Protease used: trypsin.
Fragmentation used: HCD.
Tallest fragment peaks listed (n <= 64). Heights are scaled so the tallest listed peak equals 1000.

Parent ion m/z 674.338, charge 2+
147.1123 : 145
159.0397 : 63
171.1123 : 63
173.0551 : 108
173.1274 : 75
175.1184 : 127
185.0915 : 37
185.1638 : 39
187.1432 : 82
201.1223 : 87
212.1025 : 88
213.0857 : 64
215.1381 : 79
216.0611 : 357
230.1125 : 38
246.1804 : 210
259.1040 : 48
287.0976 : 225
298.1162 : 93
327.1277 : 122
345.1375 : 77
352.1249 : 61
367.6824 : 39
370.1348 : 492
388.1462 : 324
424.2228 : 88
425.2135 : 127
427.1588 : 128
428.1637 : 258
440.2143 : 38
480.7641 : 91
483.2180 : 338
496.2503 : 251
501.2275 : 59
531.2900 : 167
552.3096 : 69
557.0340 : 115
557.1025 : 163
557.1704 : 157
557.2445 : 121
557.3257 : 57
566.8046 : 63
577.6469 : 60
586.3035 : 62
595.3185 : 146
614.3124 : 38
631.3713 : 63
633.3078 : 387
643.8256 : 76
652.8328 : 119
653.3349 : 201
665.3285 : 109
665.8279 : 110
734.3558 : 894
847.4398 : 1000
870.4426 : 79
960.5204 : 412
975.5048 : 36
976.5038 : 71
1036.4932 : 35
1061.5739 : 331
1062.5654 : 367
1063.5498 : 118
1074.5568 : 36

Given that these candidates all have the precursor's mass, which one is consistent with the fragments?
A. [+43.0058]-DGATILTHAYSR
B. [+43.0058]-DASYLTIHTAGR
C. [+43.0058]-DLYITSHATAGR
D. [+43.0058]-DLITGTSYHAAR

A, namely [+43.0058]-DGATILTHAYSR. A count of matched b and y ions gives 20 for A, 3 for B, 3 for C and 3 for D.

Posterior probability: 0.99
Fragment ions:
b1: 159.0397
y1: 175.1184
internal TI-CO: 187.1432
internal GAT-H2O: 212.1025
internal TI: 215.1381
b2: 216.0611
internal GAT: 230.1125
a3: 259.1040
b3: 287.0976
y6++: 367.6824
b4-H2O: 370.1348
b4: 388.1462
y7++: 424.2228
y3: 425.2135
y8++: 480.7641
b5-H2O: 483.2180
y4: 496.2503
b5: 501.2275
y9++: 531.2900
y10++: 566.8046
y11++: 595.3185
b6: 614.3124
y5: 633.3078
parent-H2O++: 665.3285
parent-H2O++ 13C: 665.8279
y6: 734.3558
y7: 847.4398
y8: 960.5204
y9: 1061.5739